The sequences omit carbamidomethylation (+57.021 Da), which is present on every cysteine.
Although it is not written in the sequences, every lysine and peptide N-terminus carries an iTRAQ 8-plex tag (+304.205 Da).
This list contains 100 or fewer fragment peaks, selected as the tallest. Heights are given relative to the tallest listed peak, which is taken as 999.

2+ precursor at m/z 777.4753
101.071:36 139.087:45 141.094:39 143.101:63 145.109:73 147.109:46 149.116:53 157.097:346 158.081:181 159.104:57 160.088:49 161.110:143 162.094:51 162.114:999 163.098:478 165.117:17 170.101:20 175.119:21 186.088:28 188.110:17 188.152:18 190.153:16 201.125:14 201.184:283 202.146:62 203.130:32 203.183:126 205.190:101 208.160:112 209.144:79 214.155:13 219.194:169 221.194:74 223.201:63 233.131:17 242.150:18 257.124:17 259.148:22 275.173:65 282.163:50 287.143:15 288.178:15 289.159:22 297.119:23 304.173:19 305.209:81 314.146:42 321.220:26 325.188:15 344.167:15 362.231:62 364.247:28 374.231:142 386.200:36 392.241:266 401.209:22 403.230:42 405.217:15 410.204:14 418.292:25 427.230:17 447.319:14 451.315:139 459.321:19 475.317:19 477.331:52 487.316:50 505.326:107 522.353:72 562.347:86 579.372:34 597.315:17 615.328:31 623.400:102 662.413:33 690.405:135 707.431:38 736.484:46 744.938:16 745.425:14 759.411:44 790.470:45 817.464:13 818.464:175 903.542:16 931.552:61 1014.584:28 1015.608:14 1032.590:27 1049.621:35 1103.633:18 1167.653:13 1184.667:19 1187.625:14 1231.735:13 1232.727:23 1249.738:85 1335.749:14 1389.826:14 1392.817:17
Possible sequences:
1. SIGQQITAK (near certain)
Modified residues: only the fixed ones
Elemental formula: C54[13C]14H120N18[15N]2O20
Precursor mass error: -2.4 ppm
Matched intensity: 25%
Backbone bonds with an ion: 8 of 8
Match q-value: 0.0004
Residues the ladder does not order: none
Peak identities:
imm. Q	101.071
tag ion	305.209
int(GQQ)	314.146
a1	364.247
b1	392.241
int(IGQQ)	427.230
y1	451.315
a2	477.331
b2-18	487.316
b2	505.326
y2	522.353
b3	562.347
y3	623.400
a4	662.413
b4	690.405
y4	736.484
a5	790.470
b5	818.464
b6	931.552
b7-18	1014.584
b7	1032.590
y7	1049.621
b8	1103.633

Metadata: Species of origin: Phaeodactylum tricornutum. Recorded for this sample: material: cells. Digested with trypsin. Acquisition instrument: LTQ Orbitrap Velos.